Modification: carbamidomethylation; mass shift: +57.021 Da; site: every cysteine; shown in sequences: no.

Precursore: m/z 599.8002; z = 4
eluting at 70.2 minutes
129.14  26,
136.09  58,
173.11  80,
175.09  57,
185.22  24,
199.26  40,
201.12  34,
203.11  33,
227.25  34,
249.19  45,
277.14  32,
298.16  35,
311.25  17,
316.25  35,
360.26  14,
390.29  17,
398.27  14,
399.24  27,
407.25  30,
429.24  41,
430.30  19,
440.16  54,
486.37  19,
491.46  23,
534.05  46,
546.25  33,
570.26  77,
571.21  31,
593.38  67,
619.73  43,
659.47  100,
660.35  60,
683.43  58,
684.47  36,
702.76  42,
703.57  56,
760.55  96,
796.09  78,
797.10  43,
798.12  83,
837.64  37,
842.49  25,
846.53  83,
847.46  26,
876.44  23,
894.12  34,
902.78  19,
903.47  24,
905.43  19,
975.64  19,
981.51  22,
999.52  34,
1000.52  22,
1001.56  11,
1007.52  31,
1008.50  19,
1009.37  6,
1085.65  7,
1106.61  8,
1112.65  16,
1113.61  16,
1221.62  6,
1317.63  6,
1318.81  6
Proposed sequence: DSIIYLTADSPNVMTTFKHDK - 0.99
Chemical formula: C106H166N26O35S
Monoisotopic mass: 2395.1730 Da
Mass error: -0.5 ppm
Intensity explained: 41%
Bonds covered: 13 of 20
Protein match: tRNA methyltransferase 10 homolog C (Trmt10c, Q3UFY8)
Protein positions: 280-300
Species: Mus musculus
Measured neutral mass: 2395.172 Da
Order not fixed by the main ion series: D1-S2, P11-N12, T15-K18, H19-K21
Assigned peaks: 399.24 y(3) | 876.44 y(7) | 1007.52 y(8) | 1106.61 y(9) | 1317.63 y(11) | 659.47 y(11)^2 | 440.16 y(11)^3 | 702.76 y(12)^2 | 760.55 y(13)^2 | 796.09 y(14)^2 | 846.53 y(15)^2 | 902.78 y(16)^2 | 203.11 b(2) | 316.25 b(3) | 429.24 b(4) | 999.52 b(18)^2 | 129.14 y(1)-18 | 975.64 y(17)-18^2 | 298.16 b(3)-18 | 175.09 a(2) | 136.09 imm. Y | 1008.50 y(8) M+1 | 1318.81 y(11) M+1

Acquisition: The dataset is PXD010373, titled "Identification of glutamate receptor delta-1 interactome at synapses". Origin (species): Mus musculus. Sample details: strain: Swiss; material: brain synaptic membrane fraction; time: postnatal day 15; extract: immunoprecipitation, on-bead tryptic digest. Digest: trypsin. MS instrument: Orbitrap Fusion Lumos | fragmentation: HCD. Expect fragment mass errors of up to 0.5 m/z.